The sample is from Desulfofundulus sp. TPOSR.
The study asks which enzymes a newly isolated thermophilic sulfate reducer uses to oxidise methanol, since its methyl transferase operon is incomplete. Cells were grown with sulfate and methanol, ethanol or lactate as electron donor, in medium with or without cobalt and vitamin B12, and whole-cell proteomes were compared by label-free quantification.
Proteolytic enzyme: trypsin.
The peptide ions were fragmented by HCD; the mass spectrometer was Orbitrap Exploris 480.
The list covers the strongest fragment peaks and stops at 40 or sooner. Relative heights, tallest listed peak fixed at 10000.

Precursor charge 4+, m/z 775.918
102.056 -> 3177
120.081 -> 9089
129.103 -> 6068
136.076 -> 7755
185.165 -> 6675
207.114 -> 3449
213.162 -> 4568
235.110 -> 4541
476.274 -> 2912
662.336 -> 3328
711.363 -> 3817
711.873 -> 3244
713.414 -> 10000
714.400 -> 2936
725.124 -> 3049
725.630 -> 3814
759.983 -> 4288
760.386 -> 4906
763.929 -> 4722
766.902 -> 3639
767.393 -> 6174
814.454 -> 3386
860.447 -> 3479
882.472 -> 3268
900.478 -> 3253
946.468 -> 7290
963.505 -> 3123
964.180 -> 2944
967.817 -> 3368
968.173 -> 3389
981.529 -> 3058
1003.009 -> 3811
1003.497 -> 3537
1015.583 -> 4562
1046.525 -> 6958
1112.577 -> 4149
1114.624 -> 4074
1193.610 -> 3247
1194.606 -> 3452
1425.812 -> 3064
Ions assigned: y9 1015.583, y13 1425.812, y13^2 713.414, y14^2 +T 763.929, y15^2 +T 814.454, y26^3 963.505, b2 +VL 213.162, b8 882.472, b9 +V 981.529, b10 +M 1112.577, b11-NH3 1194.606, a2 185.165, imm. E 102.056, imm. F 120.081
Top candidate: VLAETRPDVMVDFTTPDVVAENIKTALR
Posterior probability: 90%
PTMs: none
Chemical formula: C136H226N36O44S
Calculated mass: 3099.6274 Da
Explained intensity: 38%
From protein: 4-hydroxy-tetrahydrodipicolinate reductase (dapB, A0A1M6B6A5)
Residues: 50-77
Residues whose order the peaks leave open: V1-L2, A3-D8, V11-F13, P16-V19, A20-R28